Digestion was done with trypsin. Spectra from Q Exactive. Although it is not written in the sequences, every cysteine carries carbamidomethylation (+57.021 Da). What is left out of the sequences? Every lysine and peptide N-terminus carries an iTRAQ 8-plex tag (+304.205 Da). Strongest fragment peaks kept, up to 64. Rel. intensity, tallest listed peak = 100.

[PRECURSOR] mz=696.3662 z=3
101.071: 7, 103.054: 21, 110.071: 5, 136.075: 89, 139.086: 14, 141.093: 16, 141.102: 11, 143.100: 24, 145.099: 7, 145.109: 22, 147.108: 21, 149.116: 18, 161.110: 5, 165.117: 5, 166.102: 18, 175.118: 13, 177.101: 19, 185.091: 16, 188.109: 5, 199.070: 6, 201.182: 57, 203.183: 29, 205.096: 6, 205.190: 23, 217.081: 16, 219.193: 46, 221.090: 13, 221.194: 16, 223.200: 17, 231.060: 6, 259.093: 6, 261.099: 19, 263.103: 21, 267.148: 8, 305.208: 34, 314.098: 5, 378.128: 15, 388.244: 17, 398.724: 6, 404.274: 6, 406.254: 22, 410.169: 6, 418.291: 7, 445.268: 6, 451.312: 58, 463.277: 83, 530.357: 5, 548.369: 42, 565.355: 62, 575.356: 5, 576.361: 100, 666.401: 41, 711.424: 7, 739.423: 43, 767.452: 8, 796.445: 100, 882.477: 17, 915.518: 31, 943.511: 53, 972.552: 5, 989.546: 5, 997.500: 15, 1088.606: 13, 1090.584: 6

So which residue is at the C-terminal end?
Lysine, written K.

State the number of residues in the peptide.
Residues: 13.

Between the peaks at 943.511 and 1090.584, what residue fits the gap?
Subtraction gives 147.073, which matches the residue mass of phenylalanine (F) (147.068).

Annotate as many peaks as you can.
576.361 b3 | 796.445 b5 | 136.075 Imm-Y | 463.277 b2 | 565.355 y2 | 451.312 y1 | 943.511 b6 | 739.423 b4 | 548.369 a3 | 666.401 y3 | 305.208 tag ion | 915.518 a6 | 406.254 b1 | 263.103 int(FD) | 177.101 int(GF-CO) | 882.477 y5 | 217.081 int(DT) | 997.500 y6 | 378.128 int(FDD) | 221.090 int(YG) | 767.452 y4 | 711.424 a4 | 231.060 int(DD) | 445.268 b2-H2O | 410.169 int(FFD) | 205.096 int(GF) | 1090.584 b7 | 199.070 int(DT-H2O)

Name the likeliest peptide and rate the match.
TGIYGFFDDTTNK, probability 0.99